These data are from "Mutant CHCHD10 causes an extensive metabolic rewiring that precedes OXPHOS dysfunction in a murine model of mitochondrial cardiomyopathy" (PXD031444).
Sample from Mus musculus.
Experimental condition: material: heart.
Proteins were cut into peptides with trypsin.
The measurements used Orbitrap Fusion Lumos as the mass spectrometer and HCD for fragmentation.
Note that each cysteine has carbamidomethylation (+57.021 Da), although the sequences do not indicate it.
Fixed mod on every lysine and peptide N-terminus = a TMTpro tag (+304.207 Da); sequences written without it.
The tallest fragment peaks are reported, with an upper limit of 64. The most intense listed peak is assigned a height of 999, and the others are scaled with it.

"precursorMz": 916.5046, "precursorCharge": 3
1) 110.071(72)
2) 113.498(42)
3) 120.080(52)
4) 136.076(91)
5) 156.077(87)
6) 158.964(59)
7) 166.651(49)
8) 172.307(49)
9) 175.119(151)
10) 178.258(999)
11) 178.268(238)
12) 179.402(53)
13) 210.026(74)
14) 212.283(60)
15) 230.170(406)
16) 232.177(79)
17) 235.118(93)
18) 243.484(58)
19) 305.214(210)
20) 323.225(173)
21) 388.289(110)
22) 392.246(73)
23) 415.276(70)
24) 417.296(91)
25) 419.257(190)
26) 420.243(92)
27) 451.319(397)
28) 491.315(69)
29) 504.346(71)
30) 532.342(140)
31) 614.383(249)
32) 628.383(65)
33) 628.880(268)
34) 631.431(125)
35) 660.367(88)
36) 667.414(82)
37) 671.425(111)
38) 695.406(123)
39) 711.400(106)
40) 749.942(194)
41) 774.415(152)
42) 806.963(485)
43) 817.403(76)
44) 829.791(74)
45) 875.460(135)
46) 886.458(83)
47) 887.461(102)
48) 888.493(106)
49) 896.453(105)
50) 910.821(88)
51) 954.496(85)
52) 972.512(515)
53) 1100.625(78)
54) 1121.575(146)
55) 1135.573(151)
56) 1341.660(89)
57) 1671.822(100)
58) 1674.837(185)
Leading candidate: NIYKEIENYPTCYK
Confidence: 0.99
PTMs: only the fixed ones
Formula: C107[13C]21H198N22[15N]6O35S
Calculated mass: 2746.4822 Da
Intensity explained: 44%
Cleavages seen: 11 of 13
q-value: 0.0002
Protein: Gamma-soluble NSF attachment protein (Napg, Q9CWZ7)
Residues: 182-195
Observed mass: 2746.492 Da
Residues whose order the peaks leave open: K4-E5, I6-E7
Ions assigned: 136.076 immonium Y, 305.214 tag ion, 419.257 b1, 451.319 y1, 504.346 a2, 532.342 b2, 614.383 y2, 628.880 b5++, 667.414 a3, 695.406 b3, 749.942 b7++, 774.415 y3, 806.963 b8++, 875.460 y4, 888.493 b9++, 910.821 precursor-NH3+++, 954.496 y5-H2O, 972.512 y5, 1135.573 y6